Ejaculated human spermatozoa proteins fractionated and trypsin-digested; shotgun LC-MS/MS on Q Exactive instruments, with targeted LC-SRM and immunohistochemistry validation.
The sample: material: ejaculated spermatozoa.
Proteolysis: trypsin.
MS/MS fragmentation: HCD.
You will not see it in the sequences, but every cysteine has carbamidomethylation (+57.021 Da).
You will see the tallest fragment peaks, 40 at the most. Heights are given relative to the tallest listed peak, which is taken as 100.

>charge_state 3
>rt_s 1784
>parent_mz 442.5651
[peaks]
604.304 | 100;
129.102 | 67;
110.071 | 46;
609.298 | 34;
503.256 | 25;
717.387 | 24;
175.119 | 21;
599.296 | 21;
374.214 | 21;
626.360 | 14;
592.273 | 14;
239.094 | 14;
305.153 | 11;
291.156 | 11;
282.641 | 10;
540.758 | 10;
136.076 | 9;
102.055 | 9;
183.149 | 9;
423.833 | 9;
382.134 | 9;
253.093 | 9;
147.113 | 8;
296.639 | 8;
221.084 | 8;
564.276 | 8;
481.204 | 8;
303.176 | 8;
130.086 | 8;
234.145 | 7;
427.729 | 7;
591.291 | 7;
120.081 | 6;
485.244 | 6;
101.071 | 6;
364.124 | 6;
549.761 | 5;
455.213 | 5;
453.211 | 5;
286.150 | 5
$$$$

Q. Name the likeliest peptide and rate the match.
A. {"KVEN[Deamidated]HITEAQR": "99%"}

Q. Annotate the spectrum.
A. 604.304 y(5), 110.071 imm. H, 609.298 b(5), 503.256 y(4), 717.387 y(6), 175.119 y(1), 599.296 y(10)(2+), 374.214 y(3), 592.273 b(5)-NH3, 305.153 b(5)(2+), 540.758 y(9)-H2O(2+), 102.055 imm. E, 382.134 internal EN[Deamidated]H, 253.093 internal N[Deamidated]H, 296.639 b(5)-NH3(2+), 481.204 internal VEN[Deamidated]H, 303.176 y(2), 427.729 y(7)(2+), 591.291 b(5)-H2O, 485.244 y(8)(2+), 101.071 imm. Q, 364.124 internal EN[Deamidated]H-H2O, 549.761 y(9)(2+), 455.213 b(4)-NH3, 286.150 y(2)-NH3